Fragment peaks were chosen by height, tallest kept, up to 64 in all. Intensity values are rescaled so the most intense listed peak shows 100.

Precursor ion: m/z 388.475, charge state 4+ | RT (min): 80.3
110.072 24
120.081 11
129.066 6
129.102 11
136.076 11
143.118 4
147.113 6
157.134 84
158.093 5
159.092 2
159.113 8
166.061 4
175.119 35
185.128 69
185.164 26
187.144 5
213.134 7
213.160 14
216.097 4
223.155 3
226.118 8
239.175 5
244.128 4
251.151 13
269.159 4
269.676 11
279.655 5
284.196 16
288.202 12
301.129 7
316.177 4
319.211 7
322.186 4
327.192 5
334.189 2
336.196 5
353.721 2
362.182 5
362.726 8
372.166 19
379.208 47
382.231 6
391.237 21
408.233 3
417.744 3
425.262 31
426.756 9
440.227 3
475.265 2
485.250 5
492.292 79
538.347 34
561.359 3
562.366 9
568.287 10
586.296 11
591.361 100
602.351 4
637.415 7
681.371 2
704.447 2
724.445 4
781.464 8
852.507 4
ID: AYHLTLAGSVLHLR
P(correct): 99%
Mods: none; Calculated mass: 1549.8729 Da; Source protein: Glutamine amidotransferase type-2 domain-containing protein (NEMVEDRAFT_v1g240001, A7RQM6); Location: 53-66; Precursor neutral mass: 1549.871 Da; Stretches of unproven order: A1-H3
Ion assignments:
- 175.119: y(1)
- 538.347: y(4)
- 425.262: y(3)
- 110.072: immonium H
- 391.237: y(7)++
- 372.166: b(3)
- 288.202: y(2)
- 586.296: b(5)
- 136.076: immonium Y
- 269.676: y(4)++
- 568.287: b(5)-H2O
- 426.756: y(8)++
- 781.464: y(7)
- 362.726: y(6)++
- 226.118: internal-GSV-H2O
- 213.134: y(3)++
- 319.211: y(5)++
- 637.415: y(5)
- 382.231: y(7)-H2O++
- 485.250: b(4)
- 158.093: y(1)-NH3
- 244.128: internal-GSV
- 216.097: internal-AGS
- 852.507: y(8)
- 724.445: y(6)
- 408.233: y(3)-NH3
- 681.371: b(6)-H2O
- 353.721: y(6)-H2O++

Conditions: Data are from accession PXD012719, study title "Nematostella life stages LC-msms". Source species: Nematostella vectensis. Peptides were produced with trypsin as the protease. Instrument used: Q Exactive. Fragmentation used: HCD.